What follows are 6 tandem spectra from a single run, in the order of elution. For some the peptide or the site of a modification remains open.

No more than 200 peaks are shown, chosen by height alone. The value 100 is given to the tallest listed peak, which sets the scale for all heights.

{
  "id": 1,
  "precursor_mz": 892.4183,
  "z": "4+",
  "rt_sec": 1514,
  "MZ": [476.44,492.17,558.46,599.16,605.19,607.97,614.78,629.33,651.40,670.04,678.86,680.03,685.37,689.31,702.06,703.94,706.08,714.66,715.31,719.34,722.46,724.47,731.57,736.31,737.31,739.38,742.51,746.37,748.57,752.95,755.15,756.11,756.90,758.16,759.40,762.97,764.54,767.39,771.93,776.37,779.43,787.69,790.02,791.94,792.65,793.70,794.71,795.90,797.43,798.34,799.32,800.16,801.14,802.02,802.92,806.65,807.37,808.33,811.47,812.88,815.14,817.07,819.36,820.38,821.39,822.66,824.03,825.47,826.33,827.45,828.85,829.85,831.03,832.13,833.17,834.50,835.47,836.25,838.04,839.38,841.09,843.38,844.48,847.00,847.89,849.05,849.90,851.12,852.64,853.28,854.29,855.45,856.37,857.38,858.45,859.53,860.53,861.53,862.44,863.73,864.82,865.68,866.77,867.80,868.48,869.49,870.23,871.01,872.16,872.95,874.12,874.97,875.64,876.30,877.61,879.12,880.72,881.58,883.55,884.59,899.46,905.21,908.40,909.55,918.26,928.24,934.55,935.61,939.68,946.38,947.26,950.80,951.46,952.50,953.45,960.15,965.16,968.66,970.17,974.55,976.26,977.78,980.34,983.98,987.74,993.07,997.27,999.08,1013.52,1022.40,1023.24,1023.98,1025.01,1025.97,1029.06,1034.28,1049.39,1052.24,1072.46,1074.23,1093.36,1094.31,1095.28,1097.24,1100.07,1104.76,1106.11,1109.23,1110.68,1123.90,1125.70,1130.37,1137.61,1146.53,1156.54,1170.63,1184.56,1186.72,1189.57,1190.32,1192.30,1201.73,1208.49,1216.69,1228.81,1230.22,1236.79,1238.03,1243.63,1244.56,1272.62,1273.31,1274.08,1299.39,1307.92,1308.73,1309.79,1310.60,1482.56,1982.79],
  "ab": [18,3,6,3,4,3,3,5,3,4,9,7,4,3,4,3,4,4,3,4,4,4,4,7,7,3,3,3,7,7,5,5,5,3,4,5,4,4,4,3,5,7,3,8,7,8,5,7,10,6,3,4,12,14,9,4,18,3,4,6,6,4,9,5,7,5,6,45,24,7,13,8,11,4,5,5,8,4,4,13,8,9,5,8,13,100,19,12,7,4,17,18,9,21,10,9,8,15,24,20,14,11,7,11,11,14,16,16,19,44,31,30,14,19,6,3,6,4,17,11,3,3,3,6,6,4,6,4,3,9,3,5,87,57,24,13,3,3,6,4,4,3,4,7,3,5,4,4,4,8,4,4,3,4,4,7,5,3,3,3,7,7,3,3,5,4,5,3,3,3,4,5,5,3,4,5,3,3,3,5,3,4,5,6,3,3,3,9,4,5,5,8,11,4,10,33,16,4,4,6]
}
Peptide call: AEPEKSEGAAEEQPEPAPAPEQ(+0.98)EAAAPGPAAGGEAPK (tentative) or AEPEKSEGAAEEQ(+0.98)PEPAPAPEQEAAAPGPAAGGEAPK (speculative) or AEPEKSEGAAEEQPEPAPAPEQEAAAPGPAAGGEAPK picked at isotope +1 (speculative)
Marked peaks for the leading candidate: 629.33 -> y(7), 797.43 -> y(9), 854.29 -> y(10), 951.46 -> y(11), 476.44 -> y(11) 2+, 1022.40 -> y(12), 899.46 -> b(9), 678.86 -> b(13) 2+, 960.15 -> b(19) 2+, 1238.03 -> b(24) 2+, 1273.31 -> b(25) 2+, 1308.73 -> b(26) 2+, 798.34 -> y(9) M+1, 952.50 -> y(11) M+1, 1023.24 -> y(12) M+1

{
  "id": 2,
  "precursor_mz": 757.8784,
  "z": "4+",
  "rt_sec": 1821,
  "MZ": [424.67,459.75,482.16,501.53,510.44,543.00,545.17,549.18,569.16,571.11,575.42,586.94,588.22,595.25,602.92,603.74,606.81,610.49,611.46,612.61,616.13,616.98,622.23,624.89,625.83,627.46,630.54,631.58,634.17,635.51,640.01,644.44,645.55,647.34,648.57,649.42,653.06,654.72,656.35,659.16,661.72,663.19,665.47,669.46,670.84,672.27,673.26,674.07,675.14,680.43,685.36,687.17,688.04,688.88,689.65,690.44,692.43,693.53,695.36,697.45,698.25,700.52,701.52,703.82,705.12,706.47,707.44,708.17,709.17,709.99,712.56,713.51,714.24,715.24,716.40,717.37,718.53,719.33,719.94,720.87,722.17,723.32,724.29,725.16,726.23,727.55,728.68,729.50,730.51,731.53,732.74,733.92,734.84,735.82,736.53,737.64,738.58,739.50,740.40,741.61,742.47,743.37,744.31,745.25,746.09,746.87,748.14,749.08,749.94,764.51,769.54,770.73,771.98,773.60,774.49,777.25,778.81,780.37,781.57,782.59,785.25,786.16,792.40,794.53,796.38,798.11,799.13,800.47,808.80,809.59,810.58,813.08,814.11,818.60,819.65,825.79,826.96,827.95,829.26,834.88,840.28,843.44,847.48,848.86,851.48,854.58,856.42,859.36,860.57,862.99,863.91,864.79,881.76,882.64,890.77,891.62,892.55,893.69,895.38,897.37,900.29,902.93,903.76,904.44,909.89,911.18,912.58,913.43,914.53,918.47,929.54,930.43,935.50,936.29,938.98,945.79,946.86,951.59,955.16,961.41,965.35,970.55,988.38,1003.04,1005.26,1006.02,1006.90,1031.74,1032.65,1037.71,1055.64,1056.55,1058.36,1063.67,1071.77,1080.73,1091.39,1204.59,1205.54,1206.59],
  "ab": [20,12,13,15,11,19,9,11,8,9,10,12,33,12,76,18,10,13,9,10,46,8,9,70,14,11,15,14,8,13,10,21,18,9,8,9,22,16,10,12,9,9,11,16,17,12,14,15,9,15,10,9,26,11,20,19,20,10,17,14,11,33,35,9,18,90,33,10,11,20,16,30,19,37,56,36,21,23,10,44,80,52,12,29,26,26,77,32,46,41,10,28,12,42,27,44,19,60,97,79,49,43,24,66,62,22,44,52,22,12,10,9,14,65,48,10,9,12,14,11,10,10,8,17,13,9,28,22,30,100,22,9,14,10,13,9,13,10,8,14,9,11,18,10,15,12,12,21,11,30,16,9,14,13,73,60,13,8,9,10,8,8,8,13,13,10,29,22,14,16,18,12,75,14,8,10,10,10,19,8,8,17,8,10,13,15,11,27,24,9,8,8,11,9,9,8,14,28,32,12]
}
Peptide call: SHNVNSHAATTQYANGAVPAGQAANIVAHR picked at isotope +1 (good)
Theoretical neutral mass: 3026.4819 Da
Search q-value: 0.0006
Protein: Bone morphogenetic protein receptor type-2 (Bmpr2, O35607)
Position in protein: 813-842
Residues the ladder does not order: S1-A8, T10-Q12, G16-A17, P19-Q22, A24-N25, V27-R30
Marked peaks: 482.16 -> y(4), 595.25 -> y(5), 780.37 -> y(7), 851.48 -> y(8), 1204.59 -> y(12), 716.40 -> y(15) 2+, 773.60 -> y(16) 2+, 808.80 -> y(17) 2+, 890.77 -> y(18) 2+, 847.48 -> b(8), 918.47 -> b(9), 624.89 -> b(12) 2+, 706.47 -> b(13) 2+, 862.99 -> b(17) 2+, 988.38 -> b(20)-NH3 2+

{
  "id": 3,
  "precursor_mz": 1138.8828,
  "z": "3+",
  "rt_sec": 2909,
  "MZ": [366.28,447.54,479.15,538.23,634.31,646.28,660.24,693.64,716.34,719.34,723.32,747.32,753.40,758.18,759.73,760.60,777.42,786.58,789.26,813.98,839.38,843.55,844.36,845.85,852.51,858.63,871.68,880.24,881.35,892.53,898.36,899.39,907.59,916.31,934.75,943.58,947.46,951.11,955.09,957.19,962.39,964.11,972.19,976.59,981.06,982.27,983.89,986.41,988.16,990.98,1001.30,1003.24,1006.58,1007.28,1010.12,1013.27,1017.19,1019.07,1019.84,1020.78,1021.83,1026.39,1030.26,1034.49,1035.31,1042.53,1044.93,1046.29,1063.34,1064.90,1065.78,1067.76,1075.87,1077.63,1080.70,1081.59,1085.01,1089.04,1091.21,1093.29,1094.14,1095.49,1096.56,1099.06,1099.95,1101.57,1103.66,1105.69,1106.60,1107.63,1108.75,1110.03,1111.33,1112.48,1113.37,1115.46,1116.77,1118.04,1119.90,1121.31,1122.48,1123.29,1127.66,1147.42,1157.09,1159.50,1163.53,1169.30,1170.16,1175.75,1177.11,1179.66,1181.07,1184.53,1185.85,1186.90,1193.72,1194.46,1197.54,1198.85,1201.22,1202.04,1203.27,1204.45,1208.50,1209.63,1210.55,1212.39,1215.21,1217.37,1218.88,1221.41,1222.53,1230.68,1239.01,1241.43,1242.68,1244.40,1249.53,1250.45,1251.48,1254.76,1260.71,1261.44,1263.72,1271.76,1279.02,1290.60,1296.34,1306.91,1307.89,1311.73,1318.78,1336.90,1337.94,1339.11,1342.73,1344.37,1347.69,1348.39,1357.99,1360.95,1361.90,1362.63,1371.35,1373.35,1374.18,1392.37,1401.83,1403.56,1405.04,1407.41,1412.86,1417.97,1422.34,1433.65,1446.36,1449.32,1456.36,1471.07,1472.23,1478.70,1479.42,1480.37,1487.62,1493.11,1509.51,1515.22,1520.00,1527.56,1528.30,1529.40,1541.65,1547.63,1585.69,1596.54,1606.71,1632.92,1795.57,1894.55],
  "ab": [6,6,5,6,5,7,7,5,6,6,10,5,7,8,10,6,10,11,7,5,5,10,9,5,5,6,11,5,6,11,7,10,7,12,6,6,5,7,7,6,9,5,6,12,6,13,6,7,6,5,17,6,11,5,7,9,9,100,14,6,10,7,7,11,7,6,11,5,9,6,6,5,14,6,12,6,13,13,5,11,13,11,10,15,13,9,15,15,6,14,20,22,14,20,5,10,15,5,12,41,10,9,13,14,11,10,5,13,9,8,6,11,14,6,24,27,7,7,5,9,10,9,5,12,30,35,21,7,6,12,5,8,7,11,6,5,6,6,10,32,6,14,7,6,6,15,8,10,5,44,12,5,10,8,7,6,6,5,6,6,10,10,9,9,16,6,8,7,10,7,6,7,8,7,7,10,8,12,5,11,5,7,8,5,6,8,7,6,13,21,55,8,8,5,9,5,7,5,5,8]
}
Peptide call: GSSEPDTEIQSGGGTEVYVLAKPSPPEVSGPADR picked at isotope +1 (tentative) or GSSEPDTEIQ(+0.98)SGGGTEVYVLAKPSPPEVSGPADR (speculative)
Marked peaks for the leading candidate: 1208.50 -> y(12), 1185.85 -> y(24) 2+, 1249.53 -> y(25) 2+, 916.31 -> b(9), 1403.56 -> b(15), 1103.66 -> b(22) 2+, 1527.56 -> y(30) 2+ or b(31) 2+

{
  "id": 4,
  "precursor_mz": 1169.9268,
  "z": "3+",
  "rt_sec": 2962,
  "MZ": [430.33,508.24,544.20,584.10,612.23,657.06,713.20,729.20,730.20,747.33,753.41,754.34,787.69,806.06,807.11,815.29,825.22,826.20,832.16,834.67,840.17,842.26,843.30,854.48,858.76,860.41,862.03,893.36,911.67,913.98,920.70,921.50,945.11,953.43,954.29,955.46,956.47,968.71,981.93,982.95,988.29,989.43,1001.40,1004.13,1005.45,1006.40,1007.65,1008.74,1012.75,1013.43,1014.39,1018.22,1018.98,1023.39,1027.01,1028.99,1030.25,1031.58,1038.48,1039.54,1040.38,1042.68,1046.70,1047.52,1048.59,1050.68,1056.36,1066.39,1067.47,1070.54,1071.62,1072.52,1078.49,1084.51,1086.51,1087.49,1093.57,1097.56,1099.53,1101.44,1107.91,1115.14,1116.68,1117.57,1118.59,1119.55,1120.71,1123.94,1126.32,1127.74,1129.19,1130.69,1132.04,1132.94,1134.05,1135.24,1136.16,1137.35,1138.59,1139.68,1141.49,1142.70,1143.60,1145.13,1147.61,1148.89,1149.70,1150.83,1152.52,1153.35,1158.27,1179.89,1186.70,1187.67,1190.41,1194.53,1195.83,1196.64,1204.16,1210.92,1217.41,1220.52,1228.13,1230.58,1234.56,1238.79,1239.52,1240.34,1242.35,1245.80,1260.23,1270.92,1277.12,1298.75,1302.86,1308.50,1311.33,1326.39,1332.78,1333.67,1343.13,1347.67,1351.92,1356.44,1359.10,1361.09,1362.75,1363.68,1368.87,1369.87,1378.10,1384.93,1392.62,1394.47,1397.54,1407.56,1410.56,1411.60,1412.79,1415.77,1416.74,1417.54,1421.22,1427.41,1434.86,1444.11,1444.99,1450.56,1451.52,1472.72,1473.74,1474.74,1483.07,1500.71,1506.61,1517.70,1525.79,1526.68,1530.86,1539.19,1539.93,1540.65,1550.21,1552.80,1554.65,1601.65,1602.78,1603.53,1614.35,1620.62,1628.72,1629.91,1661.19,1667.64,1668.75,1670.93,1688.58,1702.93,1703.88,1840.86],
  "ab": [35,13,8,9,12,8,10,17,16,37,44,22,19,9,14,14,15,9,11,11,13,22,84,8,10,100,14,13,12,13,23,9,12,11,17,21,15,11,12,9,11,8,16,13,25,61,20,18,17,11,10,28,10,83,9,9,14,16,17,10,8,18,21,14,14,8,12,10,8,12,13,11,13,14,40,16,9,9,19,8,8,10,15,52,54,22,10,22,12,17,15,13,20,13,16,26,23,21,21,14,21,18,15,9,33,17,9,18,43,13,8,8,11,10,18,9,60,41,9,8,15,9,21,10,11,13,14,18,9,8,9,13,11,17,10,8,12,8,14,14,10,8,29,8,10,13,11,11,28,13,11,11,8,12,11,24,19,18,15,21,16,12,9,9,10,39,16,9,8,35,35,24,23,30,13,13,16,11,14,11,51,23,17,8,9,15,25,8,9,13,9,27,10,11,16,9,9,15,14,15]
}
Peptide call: LHSAVLGQ(+0.98)SHSPPVAADHTEGPFSETTPLLPGTR (fair)
Marked peaks: 430.33 -> y(4), 753.41 -> y(7), 854.48 -> y(8), 955.46 -> y(9), 1084.51 -> y(10), 1472.72 -> y(14), 1702.93 -> y(16), 920.70 -> y(17) 2+, 1195.83 -> y(23) 2+, 1444.11 -> y(28) 2+, 1500.71 -> y(29) 2+, 508.24 -> b(5), 1031.58 -> b(10), 1118.59 -> b(11), 657.06 -> b(13) 2+, 1668.75 -> b(17), 1277.12 -> b(25) 2+, 1378.10 -> b(27) 2+, 1539.93 -> b(30) 2+, 1101.44 -> b(11)-NH3, 1013.43 -> y(19) 2+ or b(10)-H2O, 1086.51 -> y(32) 3+ or b(22)-H2O 2+, 1415.77 -> y(13) or y(27) 2+, 754.34 -> y(7) M+1, 956.47 -> y(9) M+1, 1119.55 -> b(11) M+1, 1473.74 -> y(14) M+1, 1703.88 -> y(16) M+1

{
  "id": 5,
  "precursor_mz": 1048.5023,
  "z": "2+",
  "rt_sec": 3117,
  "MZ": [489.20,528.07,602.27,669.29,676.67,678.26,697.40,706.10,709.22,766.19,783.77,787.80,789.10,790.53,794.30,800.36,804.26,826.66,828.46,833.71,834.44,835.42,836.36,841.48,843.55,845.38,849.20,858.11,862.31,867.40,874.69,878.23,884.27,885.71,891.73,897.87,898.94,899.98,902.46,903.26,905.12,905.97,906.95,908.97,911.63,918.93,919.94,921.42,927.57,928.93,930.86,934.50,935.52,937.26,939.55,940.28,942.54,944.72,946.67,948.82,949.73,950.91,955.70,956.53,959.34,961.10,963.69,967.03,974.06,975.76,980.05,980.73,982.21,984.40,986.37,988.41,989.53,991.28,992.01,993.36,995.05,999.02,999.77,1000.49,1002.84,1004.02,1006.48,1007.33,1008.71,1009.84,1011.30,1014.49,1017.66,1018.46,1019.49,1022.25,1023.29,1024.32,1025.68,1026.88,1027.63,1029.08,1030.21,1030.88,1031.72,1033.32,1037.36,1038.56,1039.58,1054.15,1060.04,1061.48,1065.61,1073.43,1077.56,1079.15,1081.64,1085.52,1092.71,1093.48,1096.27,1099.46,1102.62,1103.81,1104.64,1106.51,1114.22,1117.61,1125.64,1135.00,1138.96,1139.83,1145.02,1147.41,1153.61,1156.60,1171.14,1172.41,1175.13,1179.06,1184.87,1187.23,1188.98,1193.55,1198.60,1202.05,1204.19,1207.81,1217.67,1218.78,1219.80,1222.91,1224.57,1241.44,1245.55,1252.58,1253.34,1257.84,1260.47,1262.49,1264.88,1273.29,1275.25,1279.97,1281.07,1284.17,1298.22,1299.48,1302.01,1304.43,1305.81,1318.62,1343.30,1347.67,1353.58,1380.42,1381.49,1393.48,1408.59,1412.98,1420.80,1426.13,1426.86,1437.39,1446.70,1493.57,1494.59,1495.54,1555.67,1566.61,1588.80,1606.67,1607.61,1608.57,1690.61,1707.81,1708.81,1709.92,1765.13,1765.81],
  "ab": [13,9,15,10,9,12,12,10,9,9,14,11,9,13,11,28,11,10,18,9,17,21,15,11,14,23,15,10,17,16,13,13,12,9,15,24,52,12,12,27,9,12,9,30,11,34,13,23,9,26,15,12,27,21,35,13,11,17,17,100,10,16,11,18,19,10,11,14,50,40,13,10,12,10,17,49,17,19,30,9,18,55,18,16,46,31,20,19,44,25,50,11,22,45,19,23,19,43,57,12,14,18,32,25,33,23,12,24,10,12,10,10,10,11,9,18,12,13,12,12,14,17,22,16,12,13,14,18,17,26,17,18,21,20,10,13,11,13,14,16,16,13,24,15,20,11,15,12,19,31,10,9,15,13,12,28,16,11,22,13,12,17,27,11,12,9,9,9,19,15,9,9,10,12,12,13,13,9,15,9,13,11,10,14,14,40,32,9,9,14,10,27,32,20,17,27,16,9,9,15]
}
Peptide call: GLDC(+57.02)GQDAGHQLQILTGPGGT picked at isotope +1 (tentative)
Marked peaks: 489.20 -> y(6), 602.27 -> y(7), 956.53 -> y(10), 1011.30 -> b(10), 1252.58 -> b(12), 1380.42 -> b(13), 1493.57 -> b(14), 1606.67 -> b(15), 1707.81 -> b(16), 988.41 -> b(20) 2+, 993.36 -> b(10)-H2O, 1381.49 -> b(13) M+1, 1494.59 -> b(14) M+1, 1607.61 -> b(15) M+1, 1708.81 -> b(16) M+1

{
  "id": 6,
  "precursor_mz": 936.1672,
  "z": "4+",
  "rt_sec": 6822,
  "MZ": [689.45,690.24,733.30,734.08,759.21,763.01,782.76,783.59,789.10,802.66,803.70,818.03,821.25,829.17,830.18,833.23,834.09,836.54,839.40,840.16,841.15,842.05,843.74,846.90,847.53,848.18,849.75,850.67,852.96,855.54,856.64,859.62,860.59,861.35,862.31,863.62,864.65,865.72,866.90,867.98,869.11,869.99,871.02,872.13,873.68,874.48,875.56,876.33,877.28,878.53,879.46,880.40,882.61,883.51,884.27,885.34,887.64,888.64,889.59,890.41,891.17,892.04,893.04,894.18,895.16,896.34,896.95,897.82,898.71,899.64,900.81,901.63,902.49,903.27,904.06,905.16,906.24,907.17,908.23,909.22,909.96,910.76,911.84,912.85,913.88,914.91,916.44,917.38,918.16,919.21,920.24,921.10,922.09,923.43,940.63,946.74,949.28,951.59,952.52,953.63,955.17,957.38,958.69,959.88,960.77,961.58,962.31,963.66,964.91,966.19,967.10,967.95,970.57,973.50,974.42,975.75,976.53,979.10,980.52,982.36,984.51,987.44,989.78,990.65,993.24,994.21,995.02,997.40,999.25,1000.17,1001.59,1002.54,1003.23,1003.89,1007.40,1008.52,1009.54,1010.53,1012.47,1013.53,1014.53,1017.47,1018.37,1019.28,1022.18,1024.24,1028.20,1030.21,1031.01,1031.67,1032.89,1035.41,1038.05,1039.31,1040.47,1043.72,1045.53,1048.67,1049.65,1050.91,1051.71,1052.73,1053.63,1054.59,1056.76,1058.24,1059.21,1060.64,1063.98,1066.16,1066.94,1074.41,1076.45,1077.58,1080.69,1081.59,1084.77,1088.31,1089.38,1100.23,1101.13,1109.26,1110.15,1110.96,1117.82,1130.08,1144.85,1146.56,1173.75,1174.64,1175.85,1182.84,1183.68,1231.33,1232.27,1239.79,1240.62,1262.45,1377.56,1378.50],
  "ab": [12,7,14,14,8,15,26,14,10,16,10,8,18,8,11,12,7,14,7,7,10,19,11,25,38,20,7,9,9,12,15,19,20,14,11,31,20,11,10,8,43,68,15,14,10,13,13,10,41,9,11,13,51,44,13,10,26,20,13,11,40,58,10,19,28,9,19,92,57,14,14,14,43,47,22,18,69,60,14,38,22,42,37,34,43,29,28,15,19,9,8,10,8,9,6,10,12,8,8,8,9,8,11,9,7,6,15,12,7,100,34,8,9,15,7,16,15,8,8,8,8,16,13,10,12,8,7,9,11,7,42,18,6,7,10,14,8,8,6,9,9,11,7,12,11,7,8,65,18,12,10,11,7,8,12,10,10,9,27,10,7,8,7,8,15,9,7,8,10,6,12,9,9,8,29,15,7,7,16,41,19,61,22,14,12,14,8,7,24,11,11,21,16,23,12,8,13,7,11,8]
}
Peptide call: GC(+57.02)NIKGEDDSWDFGTGAGFYVNATEDPWKANYR picked at isotope +1 (fair)
Marked peaks: 1049.65 -> y(8), 966.19 -> y(16) 2+, 1001.59 -> y(17) 2+, 1030.21 -> y(18) 2+, 1109.26 -> y(20) 2+, 1076.45 -> b(10), 1262.45 -> b(11), 1377.56 -> b(12), 906.24 -> b(17) 2+, 1378.50 -> b(12) M+1

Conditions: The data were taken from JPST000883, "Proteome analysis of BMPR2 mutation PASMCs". The origin of the sample is Mus musculus. Conditions of this sample: material: pulmonary artery smooth muscle cells; genotype: BMPR2 mutant, PERK conditional knockout; treatment: hypoxia. The proteins underwent trypsin digestion. Data were collected on Orbitrap Fusion ETD. Fragment tolerance: 0.5 m/z.